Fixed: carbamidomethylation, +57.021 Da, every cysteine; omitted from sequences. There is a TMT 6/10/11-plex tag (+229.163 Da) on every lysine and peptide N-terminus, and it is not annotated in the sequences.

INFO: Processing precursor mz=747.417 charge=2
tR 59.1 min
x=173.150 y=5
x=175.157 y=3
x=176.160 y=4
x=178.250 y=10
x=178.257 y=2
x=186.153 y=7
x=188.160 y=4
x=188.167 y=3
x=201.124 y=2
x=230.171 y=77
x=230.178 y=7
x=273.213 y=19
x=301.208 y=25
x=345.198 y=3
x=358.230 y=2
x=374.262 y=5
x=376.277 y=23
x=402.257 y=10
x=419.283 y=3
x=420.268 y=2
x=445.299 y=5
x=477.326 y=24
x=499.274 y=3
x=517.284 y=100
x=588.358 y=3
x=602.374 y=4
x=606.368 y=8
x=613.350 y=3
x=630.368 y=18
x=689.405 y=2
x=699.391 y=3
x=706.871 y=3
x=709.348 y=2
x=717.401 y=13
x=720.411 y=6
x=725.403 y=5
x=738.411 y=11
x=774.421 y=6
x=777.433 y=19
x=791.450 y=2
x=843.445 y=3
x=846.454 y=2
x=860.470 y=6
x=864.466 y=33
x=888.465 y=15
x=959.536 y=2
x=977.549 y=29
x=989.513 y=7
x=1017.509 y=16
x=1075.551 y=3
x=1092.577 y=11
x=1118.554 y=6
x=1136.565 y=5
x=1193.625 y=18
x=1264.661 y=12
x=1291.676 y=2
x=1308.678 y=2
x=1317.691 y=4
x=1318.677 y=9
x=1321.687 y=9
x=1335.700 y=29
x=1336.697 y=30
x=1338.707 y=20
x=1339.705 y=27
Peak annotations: int. IS (201.12) | intact tag (230.17) | a1 (273.21) | b1 (301.21) | a2 (374.26) | y1 (376.28) | b2 (402.26) | y2 (477.33) | b3-H2O (499.27) | b3 (517.28) | y3-H2O (588.36) | a4 (602.37) | y3 (606.37) | b4 (630.37) | a5 (689.41) | b5-H2O (699.39) | b5 (717.40) | y4 (720.41) | precursor-H2O^2+ (738.41) | b6 (774.42) | y5 (777.43) | y6-H2O (846.45) | a7 (860.47) | y6 (864.47) | b7 (888.47) | y7-H2O (959.54) | y7 (977.55) | a8 (989.51) | b8 (1017.51) | y8-NH3 (1075.55) | y8 (1092.58) | b9 (1118.55) | y9 (1193.63)
Candidates, best first:
1. ATDISGNETK [99%]
Modified residues: only the fixed ones
Formula: C57[13C]8H110N14[15N]2O23
Calculated monoisotopic mass: 1492.8139 Da
From protein: Putative cell wall binding repeat 2-containing protein (Dhaf_4483, B8FWI6)
Residues: 531-540
Measured neutral mass: 1492.819 Da
Peptide ends: one end was not made by the enzyme
Order not fixed by the main ion series: none

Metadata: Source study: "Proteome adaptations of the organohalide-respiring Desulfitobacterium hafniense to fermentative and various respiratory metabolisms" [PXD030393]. The sample comes from Desulfitobacterium hafniense DCB-2. Experimental condition: strain: DCB-2; material: cells; extract: OFF-Gel peptide fraction; fraction: 01. Proteins were digested with trypsin. Data were collected with HCD fragmentation on Orbitrap Fusion Lumos.